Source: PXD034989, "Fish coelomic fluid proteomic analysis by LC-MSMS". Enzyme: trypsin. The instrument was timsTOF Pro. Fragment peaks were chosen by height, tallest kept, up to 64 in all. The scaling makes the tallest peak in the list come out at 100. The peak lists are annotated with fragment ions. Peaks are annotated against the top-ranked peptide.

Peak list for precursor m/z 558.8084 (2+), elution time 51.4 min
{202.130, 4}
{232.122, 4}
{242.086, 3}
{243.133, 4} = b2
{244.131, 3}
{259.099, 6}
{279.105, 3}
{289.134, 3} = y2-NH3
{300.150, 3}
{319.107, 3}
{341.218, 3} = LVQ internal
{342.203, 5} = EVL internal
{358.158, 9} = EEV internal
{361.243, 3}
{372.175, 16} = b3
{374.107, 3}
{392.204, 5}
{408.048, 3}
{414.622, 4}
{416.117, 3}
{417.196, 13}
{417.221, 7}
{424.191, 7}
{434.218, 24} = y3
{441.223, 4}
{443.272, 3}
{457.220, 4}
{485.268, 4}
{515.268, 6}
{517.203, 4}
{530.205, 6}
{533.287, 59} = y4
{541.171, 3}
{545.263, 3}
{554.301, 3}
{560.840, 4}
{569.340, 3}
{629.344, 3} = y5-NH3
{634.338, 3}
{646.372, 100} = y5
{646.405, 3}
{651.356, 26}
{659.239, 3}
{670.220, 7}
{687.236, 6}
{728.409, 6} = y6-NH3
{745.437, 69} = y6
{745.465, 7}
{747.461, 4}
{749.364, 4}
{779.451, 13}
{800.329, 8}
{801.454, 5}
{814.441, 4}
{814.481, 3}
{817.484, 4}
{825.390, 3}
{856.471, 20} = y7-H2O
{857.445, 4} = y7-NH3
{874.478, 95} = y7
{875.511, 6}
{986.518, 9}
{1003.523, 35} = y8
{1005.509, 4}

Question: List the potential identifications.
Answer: LEEVLVQMR, confident, 99%

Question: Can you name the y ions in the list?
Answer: y3, y4, y5, y6, y7 and y8.

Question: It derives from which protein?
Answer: TGF-beta family profile domain-containing protein (GSONMT00070211001, A0A060VY79, Oncorhynchus mykiss), residues 393 to 401; number of other genes with the same peptide: 5.

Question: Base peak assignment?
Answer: m/z 646.372 represents y5, namely the last 5 residues (LVQMR), charge 1+.